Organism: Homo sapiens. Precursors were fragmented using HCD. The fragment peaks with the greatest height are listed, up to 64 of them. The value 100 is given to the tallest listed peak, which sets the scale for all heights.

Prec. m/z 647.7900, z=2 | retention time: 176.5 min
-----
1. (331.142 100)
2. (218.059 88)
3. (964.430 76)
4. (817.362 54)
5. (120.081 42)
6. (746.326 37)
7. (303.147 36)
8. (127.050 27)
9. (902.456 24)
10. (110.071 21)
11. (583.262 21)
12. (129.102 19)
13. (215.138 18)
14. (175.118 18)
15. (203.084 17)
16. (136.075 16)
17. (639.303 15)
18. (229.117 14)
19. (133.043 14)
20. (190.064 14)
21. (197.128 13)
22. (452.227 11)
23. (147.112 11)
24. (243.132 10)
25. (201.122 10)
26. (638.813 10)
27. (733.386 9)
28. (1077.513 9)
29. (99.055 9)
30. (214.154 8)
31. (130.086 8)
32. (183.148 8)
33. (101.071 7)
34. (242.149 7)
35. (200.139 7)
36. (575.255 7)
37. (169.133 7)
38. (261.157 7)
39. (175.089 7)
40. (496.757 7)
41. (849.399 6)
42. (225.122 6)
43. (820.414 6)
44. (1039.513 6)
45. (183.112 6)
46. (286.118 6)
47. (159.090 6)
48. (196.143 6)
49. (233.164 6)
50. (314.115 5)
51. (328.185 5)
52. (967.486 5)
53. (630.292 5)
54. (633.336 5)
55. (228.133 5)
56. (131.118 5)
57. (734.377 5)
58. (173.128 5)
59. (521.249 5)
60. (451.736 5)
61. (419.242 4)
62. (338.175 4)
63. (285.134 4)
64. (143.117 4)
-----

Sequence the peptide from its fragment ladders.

Neutral mass 1293.565 Da (precursor m/z 647.7900, 2+).

With water plus a proton (19.018) as the starting point, the y ladder from the C-terminus reads:
y1 175.118: +156.100 = R
y3 452.227: +277.109 = maybe N + Y; order not shown
y4 583.262: +131.035 = M
y5 746.326: +163.064 = Y
y6 817.362: +71.036 = A
y7 964.430: +147.068 = F
y8 1077.513: +113.083 = L/I
From: last y ion; to: whole peptide (MH+); difference: 217.06 = maybe C(+57.02) + G; order not shown

Take a proton (1.007) as the start and read the b series from the N-terminus:
b2 218.059: +217.052 = maybe C(+57.02) + G; order not shown
b3 331.142: +113.083 = L/I

Together the steps give <217.052>LFAYM<277.109>R, with each open stretch written as its mass. L stands for leucine or isoleucine, which have the same mass.

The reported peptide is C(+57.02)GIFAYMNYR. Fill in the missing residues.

C(+57.02)G weighs 217.052, for the gap of 217.052.
NY weighs 277.106, for the gap of 277.109.
Calculated mass 1293.563 Da; observed 1293.565 Da.

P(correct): 0.99
Labelled peaks: [(331.142, "b3"), (218.059, "b2"), (964.430, "y7"), (817.362, "y6"), (120.081, "imm F"), (746.326, "y5"), (303.147, "a3"), (583.262, "y4"), (175.118, "y1"), (136.075, "imm Y"), (133.043, "a1"), (190.064, "a2"), (452.227, "y3"), (1077.513, "y8"), (261.157, "int(IF)"), (233.164, "int(IF-CO)")]